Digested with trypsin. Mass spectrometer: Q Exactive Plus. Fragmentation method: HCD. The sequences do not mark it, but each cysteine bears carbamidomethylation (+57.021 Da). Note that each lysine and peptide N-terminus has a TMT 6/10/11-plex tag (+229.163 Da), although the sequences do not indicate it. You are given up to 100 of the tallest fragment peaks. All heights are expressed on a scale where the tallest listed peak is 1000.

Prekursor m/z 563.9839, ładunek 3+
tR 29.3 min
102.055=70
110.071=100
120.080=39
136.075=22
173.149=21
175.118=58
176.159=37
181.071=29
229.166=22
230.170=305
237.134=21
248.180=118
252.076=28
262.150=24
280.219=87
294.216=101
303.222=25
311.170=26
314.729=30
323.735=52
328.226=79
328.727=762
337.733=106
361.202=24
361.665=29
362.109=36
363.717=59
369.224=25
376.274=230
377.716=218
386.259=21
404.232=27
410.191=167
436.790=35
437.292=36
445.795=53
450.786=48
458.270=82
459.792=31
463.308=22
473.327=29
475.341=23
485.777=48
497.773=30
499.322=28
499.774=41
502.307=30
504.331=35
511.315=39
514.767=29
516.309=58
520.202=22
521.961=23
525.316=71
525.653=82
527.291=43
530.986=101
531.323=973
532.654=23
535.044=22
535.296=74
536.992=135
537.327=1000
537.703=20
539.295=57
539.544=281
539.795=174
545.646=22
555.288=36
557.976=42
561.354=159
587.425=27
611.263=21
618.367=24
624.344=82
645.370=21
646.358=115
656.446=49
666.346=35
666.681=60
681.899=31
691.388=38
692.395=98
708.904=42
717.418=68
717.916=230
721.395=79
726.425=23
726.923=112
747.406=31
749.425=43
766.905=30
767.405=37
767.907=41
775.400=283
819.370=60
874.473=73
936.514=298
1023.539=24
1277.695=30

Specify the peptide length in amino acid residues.
8 residues long.

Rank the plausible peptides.
#1 KS(+79.97)PFMGQK 99%

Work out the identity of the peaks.
120.080 [imm(F)], 230.170 [whole tag], 294.216 [b1²⁺], 328.727 [b2-H3PO4²⁺], 376.274 [y1], 377.716 [b2²⁺], 450.786 [b4-H3PO4²⁺], 499.774 [b4²⁺], 504.331 [y2], 516.309 [b5-H3PO4²⁺], 531.323 [precursor-H3PO4³⁺], 557.976 [precursor-H2O³⁺], 561.354 [y3], 587.425 [b1], 656.446 [b2-H3PO4], 692.395 [y4], 726.425 [a2], 936.514 [y6]

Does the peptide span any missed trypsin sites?
1 missed: after K1.

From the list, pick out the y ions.
y1, y2, y3, y4 and y6.

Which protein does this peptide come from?
RNA-binding motif protein 39b (rbm39b, Q58ER0), residues 96 to 103.